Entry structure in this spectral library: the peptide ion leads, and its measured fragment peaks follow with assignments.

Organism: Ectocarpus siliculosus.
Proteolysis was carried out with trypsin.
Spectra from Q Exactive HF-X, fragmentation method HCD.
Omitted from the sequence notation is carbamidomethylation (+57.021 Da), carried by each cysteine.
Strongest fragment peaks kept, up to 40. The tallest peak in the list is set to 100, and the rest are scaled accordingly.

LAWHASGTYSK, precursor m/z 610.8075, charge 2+
[86.097, 39] (immonium L/I)
[110.072, 56] (immonium H)
[120.081, 49]
[129.103, 56] (y1-H2O+)
[130.087, 21] (y1-NH3+)
[131.082, 15] (internal AS-CO)
[136.076, 31] (immonium Y)
[147.113, 36] (y1+)
[157.134, 18] (a2+)
[159.078, 12] (internal AS)
[159.092, 77] (immonium W)
[166.086, 13]
[175.120, 30]
[185.129, 15] (b2+)
[185.166, 12]
[195.089, 10]
[215.451, 17]
[234.146, 28] (y2+)
[239.095, 21]
[244.129, 13]
[247.111, 16]
[249.125, 11]
[285.012, 11]
[299.062, 19]
[324.146, 15] (internal WH)
[355.070, 100]
[360.197, 9]
[395.188, 10]
[397.213, 9] (y3+)
[425.707, 54] (y8++)
[470.225, 15]
[510.238, 12] (y9-NH3++)
[518.747, 30] (y9++)
[554.263, 14] (y10++)
[601.807, 13] (p-H2O++)
[642.309, 21] (y6+)
[713.347, 63] (y7+)
[787.397, 14]
[850.406, 37] (y8+)
[1036.489, 10] (y9+)
ID confidence: firm

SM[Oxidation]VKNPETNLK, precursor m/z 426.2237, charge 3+
[129.103, 100] (y1-H2O+)
[130.086, 22] (y1-NH3+)
[136.039, 22]
[143.082, 23]
[147.113, 28] (y1+)
[154.050, 56]
[171.076, 16] (b2-CH4SO+)
[199.108, 10] (internal PE-CO)
[200.037, 16]
[208.108, 7]
[216.019, 8]
[216.096, 17] (internal TN)
[218.049, 9]
[227.103, 10] (internal PE)
[228.170, 19] (internal VK)
[235.075, 38] (b2+)
[248.132, 18]
[260.197, 13] (y2+)
[280.131, 9] (b5-NH3++)
[328.657, 11] (b6-NH3++)
[334.143, 11] (b3+)
[342.189, 11] (y6-H2O++)
[351.195, 59] (y6++)
[355.697, 9]
[374.243, 13] (y3+)
[404.891, 17] (p-CH4SO+++)
[472.271, 10]
[475.288, 62] (y4+)
[494.271, 7]
[512.284, 15] (b5-CH4SO+)
[521.800, 7] (y9++)
[527.287, 9]
[555.280, 7] (internal PETNL)
[558.271, 6] (b5-H2O+)
[576.280, 25] (b5+)
[586.315, 14] (y5-H2O+)
[604.331, 22] (y5+)
[665.362, 8]
[701.383, 40] (y6+)
[815.422, 21] (y7+)
ID confidence: firm

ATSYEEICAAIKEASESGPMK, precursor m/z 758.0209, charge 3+
[173.092, 40] (b2+)
[223.108, 80] (internal SY-CO)
[224.104, 17]
[242.113, 50] (b3-H2O+)
[251.102, 26] (internal SY)
[259.092, 17] (internal EE)
[265.118, 9] (internal YE-CO)
[293.113, 16] (internal YE)
[303.112, 15] (internal CAA)
[375.206, 12] (y3+)
[377.181, 9]
[380.146, 12] (internal SYE)
[405.177, 8] (b4-H2O+)
[416.195, 10] (internal ICAA)
[422.155, 12] (internal YEE)
[432.227, 13] (y4+)
[509.188, 18] (internal SYEE)
[519.260, 26] (y5+)
[532.263, 11] (y10++)
[545.242, 9]
[648.300, 8] (y6+)
[659.836, 10] (y13++)
[674.279, 8]
[735.334, 21] (y7+)
[739.852, 53] (y14++)
[796.394, 47] (y15++)
[806.370, 26] (y8+)
[851.910, 13] (y16-H2O++)
[860.915, 68] (y16++)
[916.432, 24] (y17-H2O++)
[925.437, 100] (y17++)
[935.413, 44] (y9+)
[1006.969, 49] (y18++)
[1041.477, 9] (y19-H2O++)
[1050.485, 78] (y19++)
[1063.507, 62] (y10+)
[1176.590, 32] (y11+)
[1247.626, 30] (y12+)
[1318.667, 22] (y13+)
[1478.698, 29] (y14+)
ID confidence: firm